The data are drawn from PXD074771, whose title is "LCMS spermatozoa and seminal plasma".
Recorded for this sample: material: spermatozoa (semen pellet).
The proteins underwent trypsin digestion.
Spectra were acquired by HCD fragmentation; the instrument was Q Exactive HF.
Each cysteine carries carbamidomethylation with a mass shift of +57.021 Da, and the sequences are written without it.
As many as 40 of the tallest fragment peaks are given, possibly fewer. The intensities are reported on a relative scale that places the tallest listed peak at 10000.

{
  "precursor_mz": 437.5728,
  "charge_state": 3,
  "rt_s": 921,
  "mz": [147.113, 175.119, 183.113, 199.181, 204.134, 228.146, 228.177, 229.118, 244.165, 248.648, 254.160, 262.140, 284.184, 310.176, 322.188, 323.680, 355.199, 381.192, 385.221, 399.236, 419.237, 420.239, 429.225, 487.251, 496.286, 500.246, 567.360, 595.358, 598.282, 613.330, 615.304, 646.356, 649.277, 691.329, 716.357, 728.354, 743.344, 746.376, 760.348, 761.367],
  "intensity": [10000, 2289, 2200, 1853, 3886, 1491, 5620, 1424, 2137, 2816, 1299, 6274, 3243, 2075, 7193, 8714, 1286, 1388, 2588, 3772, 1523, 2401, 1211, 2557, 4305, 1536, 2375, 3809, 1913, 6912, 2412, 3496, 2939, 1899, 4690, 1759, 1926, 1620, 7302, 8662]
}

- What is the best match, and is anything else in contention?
  LREPVTQDQPK
Confidence in the match: 99%

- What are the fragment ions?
  147.113 y1, 244.165 y2, 248.648 b4 2+, 355.199 y3-NH3, 399.236 b3, 487.251 y4, 496.286 b4, 567.360 a5, 595.358 b5, 598.282 y5-NH3, 615.304 y5, 716.357 y6

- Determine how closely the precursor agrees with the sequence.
  The error is -1.9 ppm, given a calculated m/z of 437.5736.

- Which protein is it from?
  Family with sequence similarity 78 member A (FAM78A, F6S2I9), residues 231 to 241.

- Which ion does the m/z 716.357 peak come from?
  That's y6 at m/z 716.357, in other words the last 6 residues (TQDQPK), charge 1+.

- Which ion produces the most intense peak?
  m/z 147.113 = y1; the last residue (K), charge 1+.